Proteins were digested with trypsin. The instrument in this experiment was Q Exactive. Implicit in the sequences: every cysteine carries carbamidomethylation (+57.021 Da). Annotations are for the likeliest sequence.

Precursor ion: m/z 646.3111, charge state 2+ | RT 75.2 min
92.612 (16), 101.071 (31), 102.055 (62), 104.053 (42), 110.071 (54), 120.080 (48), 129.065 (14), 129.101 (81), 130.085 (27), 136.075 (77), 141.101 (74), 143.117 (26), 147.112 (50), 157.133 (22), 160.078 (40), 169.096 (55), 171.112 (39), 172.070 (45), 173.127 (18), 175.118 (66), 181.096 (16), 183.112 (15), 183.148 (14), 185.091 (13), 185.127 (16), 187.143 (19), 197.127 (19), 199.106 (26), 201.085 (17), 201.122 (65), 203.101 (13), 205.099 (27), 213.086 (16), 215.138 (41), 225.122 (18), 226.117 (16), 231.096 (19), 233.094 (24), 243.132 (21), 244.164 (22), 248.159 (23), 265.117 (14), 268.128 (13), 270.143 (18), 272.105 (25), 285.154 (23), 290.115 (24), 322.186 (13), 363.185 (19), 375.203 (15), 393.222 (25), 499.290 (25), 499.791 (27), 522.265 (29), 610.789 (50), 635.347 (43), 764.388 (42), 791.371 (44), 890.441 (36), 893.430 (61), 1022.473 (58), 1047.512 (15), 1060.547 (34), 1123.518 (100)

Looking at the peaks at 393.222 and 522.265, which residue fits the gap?
Observed 129.043, residue mass 129.043, matched to glutamate (E).

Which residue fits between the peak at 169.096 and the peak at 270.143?
A residue mass of 101.048, that of threonine (T), matches the observed gap of 101.047.

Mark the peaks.
175.118 = y1, 322.186 = y2, 393.222 = y3, 522.265 = y4, 635.347 = y5, 764.388 = y6, 893.430 = y7, 1022.473 = y8, 1123.518 = y9, 610.789 = y10^2, 169.096 = b2, 270.143 = b3, 141.101 = a2, 102.055 = Imm-E, 120.080 = Imm-F

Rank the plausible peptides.
- APTEEELEAFR 99%

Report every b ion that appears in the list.
b2 and b3.

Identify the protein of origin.
Pre-mRNA-splicing factor SLU7 (SLU7, A0A671UEJ5), residues 555 to 565.

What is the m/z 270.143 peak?
You are looking at b3 at m/z 270.143, which corresponds to the first 3 residues (APT), charge 1+.

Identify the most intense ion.
Assignment for m/z 1123.518: y9, i.e. the last 9 residues (TEEELEAFR), charge 1+.